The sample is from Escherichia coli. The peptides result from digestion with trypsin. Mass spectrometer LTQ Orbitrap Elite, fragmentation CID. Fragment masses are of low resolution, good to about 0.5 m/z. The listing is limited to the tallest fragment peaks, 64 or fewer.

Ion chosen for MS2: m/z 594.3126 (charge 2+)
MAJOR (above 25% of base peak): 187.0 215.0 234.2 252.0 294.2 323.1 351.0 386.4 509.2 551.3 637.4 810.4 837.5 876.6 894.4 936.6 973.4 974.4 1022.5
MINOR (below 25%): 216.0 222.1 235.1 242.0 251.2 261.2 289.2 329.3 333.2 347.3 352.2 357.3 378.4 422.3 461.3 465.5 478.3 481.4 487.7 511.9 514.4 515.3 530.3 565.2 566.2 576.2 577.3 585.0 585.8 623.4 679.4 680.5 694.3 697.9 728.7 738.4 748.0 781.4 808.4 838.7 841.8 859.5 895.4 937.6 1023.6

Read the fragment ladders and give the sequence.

Precursor m/z = 594.3126, charge = 2+, neutral mass = 1186.611 Da.

Reading the y ions from the C-terminus, with water plus a proton (19.018) as the start:
y2 294.2: +275.2 = a mass that would fit C(+57.02) + D, or F + K/Q, or K/Q + M(+15.99)
y? 551.3: +257.1 = a mass that would fit A + W, or C(+57.02) + P, or E + K/Q, or R + T
y? 679.4: +128.1 = K/Q
y? 810.4: +131.0 = M
y? 973.4: +163.0 = Y
Whole peptide (MH+) minus the last y ion: 214.2 = a mass that would fit D + V, or L/I + T

b fragments, read from the N-terminus, starting with one proton (1.007):
b2 215.0: +214.0 = a mass that would fit D + V, or L/I + T
b3 378.4: +163.4 = Y
b4 509.2: +130.8 = M
b5 637.4: +128.2 = K/Q
b6 694.3: +56.9 = G
b7 781.4: +87.1 = S
b8 894.4: +113.0 = L/I
b9 1022.5: +128.1 = K/Q
Gap between the last b ion and the whole peptide (MH+, less water): 147.1 = F

The steps fix [gap 214.0]YM(K/Q)GSL(K/Q)F, where a mass stands for residues that they leave open. L is written for L/I.

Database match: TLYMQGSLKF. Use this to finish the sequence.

214.0: TL, 214.132 by calculation
Its calculated mass is 1186.606 Da, and the precursor gives 1186.611.

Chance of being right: 99%
Peak identities:
ion	m/z
a2	187.0
b2	215.0
y2	294.2
b3	378.4
b4	509.2
y5	551.3
b5	637.4
y6	679.4
b6	694.3
b7	781.4
y7	810.4
b8	894.4
b8 13C	895.4
y8	973.4
y8 13C	974.4
b9	1022.5
b9 13C	1023.6